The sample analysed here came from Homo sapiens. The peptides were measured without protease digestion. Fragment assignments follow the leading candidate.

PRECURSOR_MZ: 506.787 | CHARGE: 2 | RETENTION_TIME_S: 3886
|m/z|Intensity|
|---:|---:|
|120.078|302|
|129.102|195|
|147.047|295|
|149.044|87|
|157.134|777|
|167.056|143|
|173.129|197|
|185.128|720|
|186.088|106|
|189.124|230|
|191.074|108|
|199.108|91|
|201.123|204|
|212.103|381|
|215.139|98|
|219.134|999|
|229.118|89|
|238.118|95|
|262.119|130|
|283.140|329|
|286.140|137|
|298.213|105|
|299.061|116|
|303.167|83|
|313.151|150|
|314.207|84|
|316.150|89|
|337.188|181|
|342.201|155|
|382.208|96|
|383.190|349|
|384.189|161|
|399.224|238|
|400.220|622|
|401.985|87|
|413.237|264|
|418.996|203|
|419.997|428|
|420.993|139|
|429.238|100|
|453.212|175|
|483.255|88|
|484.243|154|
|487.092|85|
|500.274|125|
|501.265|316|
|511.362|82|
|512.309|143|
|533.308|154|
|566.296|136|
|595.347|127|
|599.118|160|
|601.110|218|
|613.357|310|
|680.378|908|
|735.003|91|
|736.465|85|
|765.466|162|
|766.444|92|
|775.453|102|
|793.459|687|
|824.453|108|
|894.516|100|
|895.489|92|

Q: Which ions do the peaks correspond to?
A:
189.124  y2 +AV
303.167  y3 +N
400.220  y4 +P
501.265  y5 +T
185.128  b2 +AL
298.213  b3 +L
413.237  b4 +D
512.309  b5 +V
613.357  b6 +T
824.453  b8 +PN
895.489  b9 +A
286.140  y3-NH3
382.208  y4-H2O
383.190  y4-NH3
483.255  y5-H2O
484.243  y5-NH3
595.347  b6-H2O
157.134  a2
283.140  int. PNA
313.151  int. TPN
316.150  int. DVT
342.201  int. LLD
384.189  int. TPNA
429.238  int. LDVT

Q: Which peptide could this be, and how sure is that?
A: ALLDVTPNAV
Conf.: 0.99

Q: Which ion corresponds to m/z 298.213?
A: What appears at m/z 298.213 is b3, namely the first 3 residues (ALL), charge 1+.